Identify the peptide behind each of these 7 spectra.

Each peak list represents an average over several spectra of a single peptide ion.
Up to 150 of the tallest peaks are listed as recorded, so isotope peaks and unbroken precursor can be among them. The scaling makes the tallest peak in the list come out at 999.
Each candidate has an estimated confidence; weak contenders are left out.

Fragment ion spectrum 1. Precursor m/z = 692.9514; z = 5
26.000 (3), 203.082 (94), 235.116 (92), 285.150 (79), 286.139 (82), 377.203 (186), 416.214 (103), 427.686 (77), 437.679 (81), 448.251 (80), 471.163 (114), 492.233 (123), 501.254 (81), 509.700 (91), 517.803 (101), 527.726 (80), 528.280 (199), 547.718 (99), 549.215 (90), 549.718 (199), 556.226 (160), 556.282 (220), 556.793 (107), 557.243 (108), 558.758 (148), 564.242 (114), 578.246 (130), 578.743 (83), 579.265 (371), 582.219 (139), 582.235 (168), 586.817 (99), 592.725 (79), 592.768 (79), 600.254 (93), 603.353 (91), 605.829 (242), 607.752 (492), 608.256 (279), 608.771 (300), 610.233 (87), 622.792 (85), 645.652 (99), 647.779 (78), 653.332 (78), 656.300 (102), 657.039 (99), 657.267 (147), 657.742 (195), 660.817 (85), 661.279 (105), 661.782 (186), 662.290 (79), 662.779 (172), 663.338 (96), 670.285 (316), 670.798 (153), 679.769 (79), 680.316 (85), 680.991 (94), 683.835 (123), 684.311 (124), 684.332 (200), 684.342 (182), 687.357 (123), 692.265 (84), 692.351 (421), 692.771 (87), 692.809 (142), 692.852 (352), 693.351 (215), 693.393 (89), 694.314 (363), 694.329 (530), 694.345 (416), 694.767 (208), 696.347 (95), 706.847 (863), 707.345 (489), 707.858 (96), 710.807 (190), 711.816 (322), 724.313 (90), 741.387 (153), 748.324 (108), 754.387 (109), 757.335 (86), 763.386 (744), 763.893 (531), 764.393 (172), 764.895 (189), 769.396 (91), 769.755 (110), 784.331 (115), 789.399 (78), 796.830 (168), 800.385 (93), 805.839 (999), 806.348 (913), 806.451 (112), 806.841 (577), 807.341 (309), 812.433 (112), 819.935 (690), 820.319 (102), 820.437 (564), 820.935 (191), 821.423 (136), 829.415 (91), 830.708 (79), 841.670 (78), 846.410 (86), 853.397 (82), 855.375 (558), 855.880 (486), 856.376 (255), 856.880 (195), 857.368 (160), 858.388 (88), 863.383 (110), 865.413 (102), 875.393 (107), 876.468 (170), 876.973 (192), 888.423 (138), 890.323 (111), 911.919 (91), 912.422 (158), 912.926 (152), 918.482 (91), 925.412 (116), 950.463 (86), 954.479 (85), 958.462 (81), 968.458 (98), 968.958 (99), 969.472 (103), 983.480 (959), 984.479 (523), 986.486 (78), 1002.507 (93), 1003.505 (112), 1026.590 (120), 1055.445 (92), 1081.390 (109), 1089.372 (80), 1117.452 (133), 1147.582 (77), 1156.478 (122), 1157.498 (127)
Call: PHNRPEC[Carbamidomethyl]YTPSVGDVILLSDVKPGHISDTTR (99%)
Molecular formula: C149H238N44O49S
Order taken from the database: P1-H2, N3-Y8, P10-S11, V12-G13, P23-G24, H25-I26, T29-R31
Explained peaks: 377.203 -> y(3); 492.233 -> y(4); 579.265 -> y(5); 829.415 -> y(7); 983.480 -> y(9); 556.282 -> y(10)++; 605.829 -> y(11)++; 663.338 -> y(12)++; 706.847 -> y(13)++; 763.386 -> y(14)++; 819.935 -> y(15)++; 876.468 -> y(16)++; 769.396 -> y(22)+++; 235.116 -> b(2); 527.726 -> b(8)++; 578.246 -> b(9)++; 670.285 -> b(11)++; 748.324 -> b(13)++; 805.839 -> b(14)++; 855.375 -> b(15)++; 911.919 -> b(16)++; 968.458 -> b(17)++; 754.387 -> y(14)-H2O++; 1003.505 -> y(19)-NH3++; 437.679 -> b(7)-NH3++; 661.279 -> b(11)-H2O++; 661.782 -> b(11)-NH3++; 710.807 -> b(12)-H2O++; 796.830 -> b(14)-H2O++; 286.139 -> TPS internal; 556.793 -> y(10)++ isotope; 578.743 -> b(9)++ isotope; 662.290 -> b(11)-NH3++ isotope; 670.798 -> b(11)++ isotope; 707.345 -> y(13)++ isotope; 707.858 -> y(13)++ 2nd isotope; 763.893 -> y(14)++ isotope; 764.393 -> y(14)++ 2nd isotope; 764.895 -> y(14)++ 3rd isotope; 806.348 -> b(14)++ isotope; 806.841 -> b(14)++ 2nd isotope; 807.341 -> b(14)++ 3rd isotope; 820.437 -> y(15)++ isotope; 820.935 -> y(15)++ 2nd isotope; 821.423 -> y(15)++ 3rd isotope; 855.880 -> b(15)++ isotope; 856.376 -> b(15)++ 2nd isotope; 856.880 -> b(15)++ 3rd isotope; 876.973 -> y(16)++ isotope; 912.422 -> b(16)++ isotope; 912.926 -> b(16)++ 2nd isotope; 968.958 -> b(17)++ isotope; 969.472 -> b(17)++ 2nd isotope; 984.479 -> y(9) isotope

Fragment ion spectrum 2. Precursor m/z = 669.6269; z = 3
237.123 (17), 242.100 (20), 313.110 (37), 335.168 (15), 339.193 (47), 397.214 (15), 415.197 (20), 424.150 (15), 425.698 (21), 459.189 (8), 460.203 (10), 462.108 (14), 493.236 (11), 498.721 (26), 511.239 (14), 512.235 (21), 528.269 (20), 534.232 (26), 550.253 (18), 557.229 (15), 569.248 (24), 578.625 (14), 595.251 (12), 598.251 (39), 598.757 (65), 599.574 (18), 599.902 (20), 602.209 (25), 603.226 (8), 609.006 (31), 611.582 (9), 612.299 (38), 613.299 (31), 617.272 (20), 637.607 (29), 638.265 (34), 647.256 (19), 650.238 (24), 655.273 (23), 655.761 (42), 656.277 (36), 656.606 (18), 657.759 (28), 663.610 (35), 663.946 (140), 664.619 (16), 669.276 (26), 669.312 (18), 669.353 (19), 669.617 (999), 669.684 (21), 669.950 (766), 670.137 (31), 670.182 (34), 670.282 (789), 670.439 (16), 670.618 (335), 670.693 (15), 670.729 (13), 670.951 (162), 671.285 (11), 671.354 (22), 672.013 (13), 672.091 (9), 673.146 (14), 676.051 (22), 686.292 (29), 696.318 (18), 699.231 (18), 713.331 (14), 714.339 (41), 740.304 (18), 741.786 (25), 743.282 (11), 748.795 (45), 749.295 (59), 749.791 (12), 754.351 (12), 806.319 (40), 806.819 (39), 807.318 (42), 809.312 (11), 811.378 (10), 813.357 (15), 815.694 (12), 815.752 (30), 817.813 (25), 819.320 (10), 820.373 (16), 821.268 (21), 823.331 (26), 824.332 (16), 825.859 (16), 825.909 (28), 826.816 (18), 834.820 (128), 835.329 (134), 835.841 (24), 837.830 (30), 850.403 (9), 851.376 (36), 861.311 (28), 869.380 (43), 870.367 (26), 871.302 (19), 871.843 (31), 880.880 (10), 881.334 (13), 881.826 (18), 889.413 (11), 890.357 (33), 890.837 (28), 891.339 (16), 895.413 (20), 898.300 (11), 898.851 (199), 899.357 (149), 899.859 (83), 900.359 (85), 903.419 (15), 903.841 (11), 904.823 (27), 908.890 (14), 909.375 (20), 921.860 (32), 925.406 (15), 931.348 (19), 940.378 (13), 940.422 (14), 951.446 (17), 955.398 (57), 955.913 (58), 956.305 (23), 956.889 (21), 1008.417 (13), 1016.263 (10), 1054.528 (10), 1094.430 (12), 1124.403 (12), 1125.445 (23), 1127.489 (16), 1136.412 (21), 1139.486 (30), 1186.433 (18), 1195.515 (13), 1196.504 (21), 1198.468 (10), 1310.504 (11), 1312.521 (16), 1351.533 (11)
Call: PIQGDWN[Deamidated]GAGC[Carbamidomethyl]HTNYSTK (99%)
Molecular formula: C85H123N25O30S
Order taken from the database: G10-C11, N14-K18
Explained peaks: 612.299 -> y(5); 713.331 -> y(6); 850.403 -> y(7); 425.698 -> y(7)++; 534.232 -> y(9)++; 1195.515 -> y(11); 598.251 -> y(11)++; 1310.504 -> y(12); 655.761 -> y(12)++; 748.795 -> y(13)++; 806.319 -> y(14)++; 834.820 -> y(15)++; 898.851 -> y(16)++; 599.574 -> y(16)+++; 955.398 -> y(17)++; 339.193 -> b(3); 511.239 -> b(5); 869.380 -> b(8); 940.422 -> b(9); 595.251 -> y(5)-NH3; 696.318 -> y(6)-NH3; 647.256 -> y(12)-NH3++; 740.304 -> y(13)-NH3++; 890.357 -> y(16)-NH3++; 493.236 -> b(5)-H2O; 851.376 -> b(8)-H2O; 871.843 -> b(16)-NH3++; 921.860 -> b(17)-H2O++; 663.610 -> parent-H2O+++; 663.946 -> parent-NH3+++; 669.617 -> parent+++; 599.902 -> y(16)+++ isotope; 613.299 -> y(5) isotope; 669.950 -> parent+++ isotope; 670.282 -> parent+++ 2nd isotope; 670.618 -> parent+++ 3rd isotope; 749.295 -> y(13)++ isotope; 749.791 -> y(13)++ 2nd isotope; 806.819 -> y(14)++ isotope; 807.318 -> y(14)++ 2nd isotope; 835.329 -> y(15)++ isotope; 835.841 -> y(15)++ 2nd isotope; 899.357 -> y(16)++ isotope; 899.859 -> y(16)++ 2nd isotope; 900.359 -> y(16)++ 3rd isotope; 955.913 -> y(17)++ isotope

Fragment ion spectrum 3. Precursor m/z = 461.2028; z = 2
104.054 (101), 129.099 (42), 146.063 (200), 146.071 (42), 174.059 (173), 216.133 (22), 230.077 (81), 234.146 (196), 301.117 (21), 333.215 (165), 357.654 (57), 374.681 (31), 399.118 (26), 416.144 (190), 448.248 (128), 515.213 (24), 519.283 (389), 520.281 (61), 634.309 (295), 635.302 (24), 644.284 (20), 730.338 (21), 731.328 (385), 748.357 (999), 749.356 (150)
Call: [Acetyl]-MNDADVSK (99%)
Molecular formula: C36H60N10O16S
Order taken from the database: S7-K8
Explained peaks: 234.146 -> y(2); 333.215 -> y(3); 448.248 -> y(4); 519.283 -> y(5); 634.309 -> y(6); 748.357 -> y(7); 374.681 -> y(7)++; 174.059 -> b(1); 216.133 -> y(2)-H2O; 730.338 -> y(7)-H2O; 731.328 -> y(7)-NH3; 146.063 -> a(1); 230.077 -> ND internal; 301.117 -> NDA internal; 416.144 -> NDAD internal; 104.054 -> imm M; 520.281 -> y(5) isotope; 635.302 -> y(6) isotope; 749.356 -> y(7) isotope

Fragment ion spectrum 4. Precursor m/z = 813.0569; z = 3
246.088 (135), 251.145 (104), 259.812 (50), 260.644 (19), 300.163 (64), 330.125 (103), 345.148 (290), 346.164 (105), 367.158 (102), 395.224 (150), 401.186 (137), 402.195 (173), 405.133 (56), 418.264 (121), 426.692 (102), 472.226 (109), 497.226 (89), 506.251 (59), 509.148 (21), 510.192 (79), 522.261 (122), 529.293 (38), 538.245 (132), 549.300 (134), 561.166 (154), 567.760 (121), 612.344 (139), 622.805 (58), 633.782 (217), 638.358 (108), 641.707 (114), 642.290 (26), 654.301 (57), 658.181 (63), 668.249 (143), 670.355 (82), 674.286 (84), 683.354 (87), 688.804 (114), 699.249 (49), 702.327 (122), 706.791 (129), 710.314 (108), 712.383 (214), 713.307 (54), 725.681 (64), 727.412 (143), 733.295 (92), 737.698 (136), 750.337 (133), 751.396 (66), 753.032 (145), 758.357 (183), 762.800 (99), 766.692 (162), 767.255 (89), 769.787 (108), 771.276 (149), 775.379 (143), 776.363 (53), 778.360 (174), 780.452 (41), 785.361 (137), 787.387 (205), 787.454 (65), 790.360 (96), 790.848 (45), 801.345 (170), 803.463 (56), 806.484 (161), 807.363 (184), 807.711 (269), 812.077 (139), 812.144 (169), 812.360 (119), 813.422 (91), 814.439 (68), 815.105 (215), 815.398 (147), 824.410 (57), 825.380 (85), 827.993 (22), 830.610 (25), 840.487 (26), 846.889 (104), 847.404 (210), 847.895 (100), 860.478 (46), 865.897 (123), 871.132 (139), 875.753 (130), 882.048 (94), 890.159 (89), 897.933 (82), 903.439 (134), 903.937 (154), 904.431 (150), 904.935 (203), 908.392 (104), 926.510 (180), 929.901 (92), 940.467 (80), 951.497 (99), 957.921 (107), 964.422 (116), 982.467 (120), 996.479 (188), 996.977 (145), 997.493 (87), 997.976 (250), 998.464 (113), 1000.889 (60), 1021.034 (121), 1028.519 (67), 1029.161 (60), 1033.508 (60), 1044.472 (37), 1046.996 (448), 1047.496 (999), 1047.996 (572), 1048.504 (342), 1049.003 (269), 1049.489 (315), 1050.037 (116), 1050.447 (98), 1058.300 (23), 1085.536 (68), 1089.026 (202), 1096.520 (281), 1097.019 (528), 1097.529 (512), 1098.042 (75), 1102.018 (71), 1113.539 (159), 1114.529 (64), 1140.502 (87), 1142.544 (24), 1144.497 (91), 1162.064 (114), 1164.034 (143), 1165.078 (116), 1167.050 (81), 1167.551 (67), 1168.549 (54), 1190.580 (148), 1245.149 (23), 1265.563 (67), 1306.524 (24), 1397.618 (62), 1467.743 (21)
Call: NMVTDALIHAEEC[Carbamidomethyl]LQYMSALK (99%)
Molecular formula: C104H169N27O34S3
Order taken from the database: D5-A6, H9-E12, C13-Q15, S18-K21
Explained peaks: 418.264 -> y(4); 549.300 -> y(5); 712.383 -> y(6); 1113.539 -> y(9); 790.360 -> y(13)++; 846.889 -> y(14)++; 903.439 -> y(15)++; 996.479 -> y(17)++; 1046.996 -> y(18)++; 1096.520 -> y(19)++; 1162.064 -> y(20)++; 246.088 -> b(2); 345.148 -> b(3); 713.307 -> y(12)-NH3++; 1049.489 -> b(10)-NH3; 654.301 -> b(12)-NH3++; 790.848 -> b(14)-NH3++; 807.363 -> parent-NH3+++; 807.711 -> parent-NH3+++ isotope; 847.404 -> y(14)++ isotope; 847.895 -> y(14)++ 2nd isotope; 903.937 -> y(15)++ isotope; 904.431 -> y(15)++ 2nd isotope; 904.935 -> y(15)++ 3rd isotope; 996.977 -> y(17)++ isotope; 997.493 -> y(17)++ 2nd isotope; 1047.496 -> y(18)++ isotope; 1047.996 -> y(18)++ 2nd isotope; 1048.504 -> y(18)++ 3rd isotope; 1097.019 -> y(19)++ isotope; 1097.529 -> y(19)++ 2nd isotope; 1098.042 -> y(19)++ 3rd isotope; 1114.529 -> y(9) isotope

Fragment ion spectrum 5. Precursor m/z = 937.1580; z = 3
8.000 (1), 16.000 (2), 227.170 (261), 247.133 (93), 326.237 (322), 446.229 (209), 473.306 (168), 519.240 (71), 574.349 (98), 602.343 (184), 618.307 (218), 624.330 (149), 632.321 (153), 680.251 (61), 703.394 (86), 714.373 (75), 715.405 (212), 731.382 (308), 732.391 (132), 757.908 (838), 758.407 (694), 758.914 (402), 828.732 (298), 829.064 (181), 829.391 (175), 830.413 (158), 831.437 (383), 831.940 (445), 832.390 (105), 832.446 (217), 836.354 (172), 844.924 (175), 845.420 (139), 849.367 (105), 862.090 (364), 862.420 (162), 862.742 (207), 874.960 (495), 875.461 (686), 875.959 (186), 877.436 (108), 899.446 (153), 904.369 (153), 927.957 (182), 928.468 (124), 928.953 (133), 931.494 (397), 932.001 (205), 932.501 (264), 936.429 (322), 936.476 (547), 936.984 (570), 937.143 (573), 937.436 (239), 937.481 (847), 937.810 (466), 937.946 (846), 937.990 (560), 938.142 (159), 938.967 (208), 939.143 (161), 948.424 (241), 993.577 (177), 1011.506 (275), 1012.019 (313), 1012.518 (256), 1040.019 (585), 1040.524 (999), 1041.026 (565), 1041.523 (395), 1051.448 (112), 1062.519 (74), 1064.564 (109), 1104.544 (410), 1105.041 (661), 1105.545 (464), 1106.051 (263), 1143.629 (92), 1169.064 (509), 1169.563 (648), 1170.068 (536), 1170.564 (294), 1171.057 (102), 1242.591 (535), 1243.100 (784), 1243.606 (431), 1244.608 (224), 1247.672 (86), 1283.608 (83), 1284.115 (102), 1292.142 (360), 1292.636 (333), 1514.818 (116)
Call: LLVFEEGC[Carbamidomethyl]LSFPGIYGNVVRPESVK (99%)
Molecular formula: C129H201N31O37S
Order taken from the database: P12-I14, Y15-V19, R20-K25
Explained peaks: 715.405 -> y(6); 1247.672 -> y(11); 624.330 -> y(11)++; 1514.818 -> y(14); 757.908 -> y(14)++; 831.437 -> y(15)++; 874.960 -> y(16)++; 931.494 -> y(17)++; 1011.506 -> y(18)++; 1040.019 -> y(19)++; 1104.544 -> y(20)++; 1169.064 -> y(21)++; 1242.591 -> y(22)++; 828.732 -> y(22)+++; 1292.142 -> y(23)++; 899.446 -> y(24)+++; 227.170 -> b(2); 326.237 -> b(3); 473.306 -> b(4); 602.343 -> b(5); 731.382 -> b(6); 948.424 -> b(8); 1283.608 -> y(23)-NH3++; 574.349 -> a(5); 703.394 -> a(6); 937.143 -> parent+++; 732.391 -> b(6) isotope; 758.407 -> y(14)++ isotope; 758.914 -> y(14)++ 2nd isotope; 829.064 -> y(22)+++ isotope; 829.391 -> y(22)+++ 2nd isotope; 831.940 -> y(15)++ isotope; 832.446 -> y(15)++ 2nd isotope; 875.461 -> y(16)++ isotope; 875.959 -> y(16)++ 2nd isotope; 932.001 -> y(17)++ isotope; 932.501 -> y(17)++ 2nd isotope; 937.481 -> parent+++ isotope; 937.810 -> parent+++ 2nd isotope; 938.142 -> parent+++ 3rd isotope; 1012.019 -> y(18)++ isotope; 1012.518 -> y(18)++ 2nd isotope; 1040.524 -> y(19)++ isotope; 1041.026 -> y(19)++ 2nd isotope; 1041.523 -> y(19)++ 3rd isotope; 1105.041 -> y(20)++ isotope; 1105.545 -> y(20)++ 2nd isotope; 1106.051 -> y(20)++ 3rd isotope; 1169.563 -> y(21)++ isotope; 1170.068 -> y(21)++ 2nd isotope; 1170.564 -> y(21)++ 3rd isotope; 1243.100 -> y(22)++ isotope; 1243.606 -> y(22)++ 2nd isotope; 1284.115 -> y(23)-NH3++ isotope; 1292.636 -> y(23)++ isotope

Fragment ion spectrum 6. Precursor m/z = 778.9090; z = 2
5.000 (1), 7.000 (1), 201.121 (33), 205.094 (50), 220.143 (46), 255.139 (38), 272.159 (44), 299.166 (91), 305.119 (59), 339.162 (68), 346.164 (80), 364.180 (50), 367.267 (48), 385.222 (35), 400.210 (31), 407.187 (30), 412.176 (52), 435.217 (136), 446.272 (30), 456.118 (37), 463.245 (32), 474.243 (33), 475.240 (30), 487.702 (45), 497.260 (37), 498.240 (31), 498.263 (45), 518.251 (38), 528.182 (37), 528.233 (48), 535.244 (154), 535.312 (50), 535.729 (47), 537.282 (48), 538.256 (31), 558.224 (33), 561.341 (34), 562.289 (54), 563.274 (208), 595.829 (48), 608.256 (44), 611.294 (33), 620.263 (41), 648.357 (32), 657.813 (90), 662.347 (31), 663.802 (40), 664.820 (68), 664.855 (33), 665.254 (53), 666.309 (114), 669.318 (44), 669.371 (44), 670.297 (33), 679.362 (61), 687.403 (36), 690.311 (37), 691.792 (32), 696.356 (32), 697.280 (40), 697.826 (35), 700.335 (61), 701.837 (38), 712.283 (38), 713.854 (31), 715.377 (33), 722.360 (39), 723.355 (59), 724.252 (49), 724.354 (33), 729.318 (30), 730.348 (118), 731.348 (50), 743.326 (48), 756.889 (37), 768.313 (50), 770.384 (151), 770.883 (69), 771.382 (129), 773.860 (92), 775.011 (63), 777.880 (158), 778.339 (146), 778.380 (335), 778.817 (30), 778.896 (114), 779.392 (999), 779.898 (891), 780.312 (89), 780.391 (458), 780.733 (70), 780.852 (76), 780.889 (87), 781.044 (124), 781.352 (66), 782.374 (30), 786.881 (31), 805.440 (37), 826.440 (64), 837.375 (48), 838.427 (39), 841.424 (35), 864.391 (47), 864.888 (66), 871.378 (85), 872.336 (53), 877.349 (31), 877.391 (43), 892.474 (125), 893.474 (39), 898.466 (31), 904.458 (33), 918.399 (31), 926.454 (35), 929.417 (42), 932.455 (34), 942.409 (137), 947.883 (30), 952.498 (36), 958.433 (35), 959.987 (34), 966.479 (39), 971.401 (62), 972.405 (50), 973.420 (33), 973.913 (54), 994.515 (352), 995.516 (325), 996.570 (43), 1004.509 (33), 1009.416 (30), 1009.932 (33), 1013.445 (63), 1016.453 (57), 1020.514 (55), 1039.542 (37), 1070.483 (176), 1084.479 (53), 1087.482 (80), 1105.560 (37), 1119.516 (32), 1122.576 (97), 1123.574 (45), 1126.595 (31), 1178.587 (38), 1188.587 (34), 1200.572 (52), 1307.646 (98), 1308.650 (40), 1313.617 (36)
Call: LSYAQPAFSGPPPPK (99%)
Molecular formula: C74H109N17O20
Order taken from the database: P6-A7, S9-G10, P14-K15
Explained peaks: 535.312 -> y(5); 679.362 -> y(7); 826.440 -> y(8); 994.515 -> y(10); 1122.576 -> y(11); 722.360 -> y(14)++; 201.121 -> b(2); 364.180 -> b(3); 435.217 -> b(4); 563.274 -> b(5); 1119.516 -> b(11); 1313.617 -> b(13); 662.347 -> y(7)-NH3; 1105.560 -> y(11)-NH3; 713.854 -> y(14)-NH3++; 346.164 -> b(3)-H2O; 770.384 -> parent-NH3++; 778.896 -> parent++; 339.162 -> SGPP internal; 770.883 -> parent-NH3++ isotope; 995.516 -> y(10) isotope; 1123.574 -> y(11) isotope

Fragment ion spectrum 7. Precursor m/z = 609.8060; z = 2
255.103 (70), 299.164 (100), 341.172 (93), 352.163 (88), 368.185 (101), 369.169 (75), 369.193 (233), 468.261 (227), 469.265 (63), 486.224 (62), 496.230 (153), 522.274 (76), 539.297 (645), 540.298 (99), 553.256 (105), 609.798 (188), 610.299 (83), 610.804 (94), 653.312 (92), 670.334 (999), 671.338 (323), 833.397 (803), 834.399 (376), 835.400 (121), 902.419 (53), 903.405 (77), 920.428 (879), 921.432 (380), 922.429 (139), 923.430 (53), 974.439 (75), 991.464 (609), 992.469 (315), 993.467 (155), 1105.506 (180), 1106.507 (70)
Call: LNASYMAVHGR (99%)
Molecular formula: C52H83N17O15S
Order taken from the database: H9-R11
Explained peaks: 369.193 -> y(3); 468.261 -> y(4); 539.297 -> y(5); 670.334 -> y(6); 833.397 -> y(7); 920.428 -> y(8); 991.464 -> y(9); 1105.506 -> y(10); 553.256 -> y(10)++; 299.164 -> b(3); 522.274 -> y(5)-NH3; 653.312 -> y(6)-NH3; 902.419 -> y(8)-H2O; 903.405 -> y(8)-NH3; 974.439 -> y(9)-NH3; 368.185 -> b(4)-H2O; 369.169 -> b(4)-NH3; 609.798 -> parent++; 469.265 -> y(4) isotope; 540.298 -> y(5) isotope; 610.299 -> parent++ isotope; 610.804 -> parent++ 2nd isotope; 671.338 -> y(6) isotope; 834.399 -> y(7) isotope; 835.400 -> y(7) 2nd isotope; 921.432 -> y(8) isotope; 922.429 -> y(8) 2nd isotope; 923.430 -> y(8) 3rd isotope; 992.469 -> y(9) isotope; 993.467 -> y(9) 2nd isotope; 1106.507 -> y(10) isotope

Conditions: The sample was prepared from Zea mays. Fragmentation was done with CID.